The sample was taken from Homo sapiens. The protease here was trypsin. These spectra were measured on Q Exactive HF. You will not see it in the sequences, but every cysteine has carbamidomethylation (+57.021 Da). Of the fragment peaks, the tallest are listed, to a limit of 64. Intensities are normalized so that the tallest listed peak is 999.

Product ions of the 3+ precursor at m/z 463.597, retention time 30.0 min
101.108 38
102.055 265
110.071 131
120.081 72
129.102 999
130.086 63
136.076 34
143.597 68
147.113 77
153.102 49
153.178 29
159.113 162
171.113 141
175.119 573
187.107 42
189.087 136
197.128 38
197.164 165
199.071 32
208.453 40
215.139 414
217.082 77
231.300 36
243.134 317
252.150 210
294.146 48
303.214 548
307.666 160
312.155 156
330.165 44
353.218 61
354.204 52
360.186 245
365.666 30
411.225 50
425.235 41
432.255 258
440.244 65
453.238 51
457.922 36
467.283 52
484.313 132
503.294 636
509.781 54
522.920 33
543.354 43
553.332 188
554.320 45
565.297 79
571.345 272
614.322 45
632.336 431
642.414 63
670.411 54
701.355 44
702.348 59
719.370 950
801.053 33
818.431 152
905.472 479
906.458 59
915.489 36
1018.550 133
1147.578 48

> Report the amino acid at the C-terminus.
R (arginine).

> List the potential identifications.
{"KIEISVSEAEKR": "near certain"}

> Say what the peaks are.
y1 175.119, y2 303.214, y3 432.255, y4 503.294, y4^2+ 252.150, y5 632.336, y6 719.370, y6^2+ 360.186, y7 818.431, y8 905.472, y8^2+ 453.238, y9 1018.550, y9^2+ 509.781, b4 484.313, b5 571.345, b6 670.411, y2-NH3^2+ 143.597, y5-H2O 614.322, y5-H2O^2+ 307.666, y6-H2O 701.355, y6-NH3 702.348, y10-H2O^2+ 565.297, b3-H2O 353.218, b3-NH3 354.204, b4-NH3 467.283, b5-H2O 553.332, b5-NH3 554.320, a1 101.108, a5 543.354, a6 642.414, prec-NH3^3+ 457.922, int. SV-CO 159.113, int. SV 187.107, int. SE-CO 189.087, int. SE-H2O 199.071, int. IE-CO 215.139, int. SE 217.082, int. IE 243.134, int. EIS-H2O 312.155, int. EIS 330.165, imm(E) 102.055

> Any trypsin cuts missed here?
The sequence shows 2: after K1 and K11.

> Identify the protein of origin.
Sorting nexin-4 (SNX4, O95219), residues 57 to 68.